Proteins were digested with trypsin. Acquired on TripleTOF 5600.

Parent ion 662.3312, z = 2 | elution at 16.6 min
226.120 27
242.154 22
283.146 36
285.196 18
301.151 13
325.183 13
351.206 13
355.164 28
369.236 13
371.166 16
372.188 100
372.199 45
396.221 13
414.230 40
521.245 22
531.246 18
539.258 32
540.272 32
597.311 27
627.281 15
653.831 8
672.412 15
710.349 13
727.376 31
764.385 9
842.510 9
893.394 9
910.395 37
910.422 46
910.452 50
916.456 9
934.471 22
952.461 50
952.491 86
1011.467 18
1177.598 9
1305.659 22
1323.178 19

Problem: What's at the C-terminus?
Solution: Alanine, i.e. A.

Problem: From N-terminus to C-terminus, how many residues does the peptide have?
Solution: Length: 15 residues.

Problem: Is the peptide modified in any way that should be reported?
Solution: Yes, it is modified: deamidation on N7.

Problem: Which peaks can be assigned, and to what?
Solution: y4+ at 372.188, y6+ +PA at 540.272, y7+ +G at 597.311, y10+ +PN[Deamidated]T at 910.422, y11+ +T at 1011.467, b3+ +ALG at 242.154, b5+ +AT at 414.230, b8+ +PN[Deamidated]T at 727.376, b11+ +GPA at 952.461, b13+ +PQ at 1177.598, y4-NH3+ at 355.164, y10-NH3+ at 893.394, b5-H2O+ at 396.221, b8-NH3+ at 710.349, b11-H2O+ at 934.471, internal-PQ at 226.120

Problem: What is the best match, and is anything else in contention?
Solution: ALGATPN[Deamidated]TGPAPQGA [good]